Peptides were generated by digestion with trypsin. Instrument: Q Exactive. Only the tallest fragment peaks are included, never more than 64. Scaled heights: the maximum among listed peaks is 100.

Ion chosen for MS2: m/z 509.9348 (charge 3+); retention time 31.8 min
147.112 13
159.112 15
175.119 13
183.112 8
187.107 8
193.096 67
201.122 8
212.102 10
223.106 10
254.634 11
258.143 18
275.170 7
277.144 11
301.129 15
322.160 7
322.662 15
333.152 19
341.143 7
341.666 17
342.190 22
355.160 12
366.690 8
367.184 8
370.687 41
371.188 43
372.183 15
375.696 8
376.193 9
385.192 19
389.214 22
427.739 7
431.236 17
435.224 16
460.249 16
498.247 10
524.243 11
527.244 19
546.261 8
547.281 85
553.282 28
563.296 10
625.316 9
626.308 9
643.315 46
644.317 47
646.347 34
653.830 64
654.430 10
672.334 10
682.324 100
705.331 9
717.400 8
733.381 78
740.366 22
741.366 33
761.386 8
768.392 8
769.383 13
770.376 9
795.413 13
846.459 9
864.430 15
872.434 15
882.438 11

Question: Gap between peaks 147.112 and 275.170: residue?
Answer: Subtraction gives 128.058, which matches the residue mass of glutamine (Q) (128.059).

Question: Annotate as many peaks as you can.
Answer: y1 +K (147.112); y2 +Q (275.170); y3 +N (389.214); y4 +A (460.249); y5 +S (547.281); y6 +V (646.347); y7 +S (733.381); y8 +L (846.459); b3 +ARN (342.190); b5 +PN (553.282); b5^2 (277.144); b6 +E (682.324); b6^2 (341.666); b7 +L (795.413); b8 +S (882.438); y2-NH3 (258.143); y3-NH3 (372.183); b6-NH3^2 (333.152); b8-H2O (864.430); int(SV-CO) (159.112); int(LS-H2O) (183.112); int(SV) (187.107); int(LS) (201.122); int(NP) (212.102); int(PNE) (341.143)

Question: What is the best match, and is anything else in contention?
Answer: ARNPNELSVSANQK
Confidence: 0.99

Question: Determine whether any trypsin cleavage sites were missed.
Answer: 1 skipped, after R2.